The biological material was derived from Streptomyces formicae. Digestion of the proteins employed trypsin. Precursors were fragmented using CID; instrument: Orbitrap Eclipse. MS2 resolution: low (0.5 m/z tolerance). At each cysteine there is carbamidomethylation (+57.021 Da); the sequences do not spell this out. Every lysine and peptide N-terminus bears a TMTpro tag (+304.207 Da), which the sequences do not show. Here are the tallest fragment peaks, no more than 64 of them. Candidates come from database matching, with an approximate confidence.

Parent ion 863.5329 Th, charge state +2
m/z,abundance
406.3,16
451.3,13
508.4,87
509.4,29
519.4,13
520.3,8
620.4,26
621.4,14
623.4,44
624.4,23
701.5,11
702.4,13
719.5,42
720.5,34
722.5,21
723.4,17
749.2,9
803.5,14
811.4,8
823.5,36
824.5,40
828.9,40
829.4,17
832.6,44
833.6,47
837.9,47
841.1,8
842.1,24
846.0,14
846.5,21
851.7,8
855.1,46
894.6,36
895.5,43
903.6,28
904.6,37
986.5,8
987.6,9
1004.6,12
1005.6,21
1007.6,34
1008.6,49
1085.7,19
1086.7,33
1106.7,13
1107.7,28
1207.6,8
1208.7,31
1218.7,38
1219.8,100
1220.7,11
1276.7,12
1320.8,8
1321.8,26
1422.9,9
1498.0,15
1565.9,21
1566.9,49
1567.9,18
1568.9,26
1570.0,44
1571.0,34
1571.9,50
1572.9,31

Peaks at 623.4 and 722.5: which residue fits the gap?
The gap equals 99.1 and corresponds to valine (V), which has a residue mass of 99.1.

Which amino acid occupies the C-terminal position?
K (lysine).

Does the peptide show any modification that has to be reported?
The answer is no.

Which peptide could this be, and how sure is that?
TLTVIATVDGK
Certainty: 0.99

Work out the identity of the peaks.
406.3	b1+
451.3	y1+
508.4	y2+
509.4	y2+ iso1
519.4	b2+
620.4	b3+
621.4	b3+ iso1
623.4	y3+
624.4	y3+ iso1
701.5	b4-H2O+
702.4	b4-NH3+
719.5	b4+
722.5	y4+
823.5	y5+
832.6	b5+
894.6	y6+
903.6	b6+
986.5	b7-H2O+
1004.6	b7+
1007.6	y7+
1085.7	b8-H2O+
1106.7	y8+
1207.6	y9+
1218.7	b9+
1320.8	y10+

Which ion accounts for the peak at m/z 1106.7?
The ion observed at m/z 1106.7 is y8+. It represents the last 8 residues (VIATVDGK), charge 1+.

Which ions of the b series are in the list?
b1, b2, b3, b4, b5, b6, b7 and b9.

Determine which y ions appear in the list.
y1, y2, y3, y4, y5, y6, y7, y8, y9 and y10.

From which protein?
TldE/PmbA family protein, Actinobacterial subgroup (KY5_1722, A0A291Q4N7), residues 53 to 63.